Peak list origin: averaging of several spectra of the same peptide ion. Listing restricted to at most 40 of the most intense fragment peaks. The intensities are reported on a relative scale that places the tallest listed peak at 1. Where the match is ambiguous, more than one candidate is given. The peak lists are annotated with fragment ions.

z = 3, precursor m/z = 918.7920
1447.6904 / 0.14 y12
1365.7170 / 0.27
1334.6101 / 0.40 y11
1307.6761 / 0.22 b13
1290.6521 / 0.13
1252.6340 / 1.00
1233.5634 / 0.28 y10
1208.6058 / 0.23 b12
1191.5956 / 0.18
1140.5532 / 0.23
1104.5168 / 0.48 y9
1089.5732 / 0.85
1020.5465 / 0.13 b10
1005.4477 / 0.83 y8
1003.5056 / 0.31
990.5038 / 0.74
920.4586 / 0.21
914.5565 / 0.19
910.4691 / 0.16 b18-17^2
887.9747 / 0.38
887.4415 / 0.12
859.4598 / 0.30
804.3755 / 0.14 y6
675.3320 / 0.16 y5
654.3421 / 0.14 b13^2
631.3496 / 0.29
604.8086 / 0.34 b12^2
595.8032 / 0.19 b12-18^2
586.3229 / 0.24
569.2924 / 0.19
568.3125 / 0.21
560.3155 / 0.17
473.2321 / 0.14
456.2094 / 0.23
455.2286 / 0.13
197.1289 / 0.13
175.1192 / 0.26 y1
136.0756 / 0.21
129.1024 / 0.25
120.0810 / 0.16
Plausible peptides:
1) QLAAVAHSLEMGVLTEVSNEEELER (very likely, 90%)
Chemical formula: C116H192N32O43S
Theoretical neutral mass: 2753.3542 Da
Matched intensity: 36%

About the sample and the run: Species sampled: Escherichia coli. Method used for fragmentation: HCD.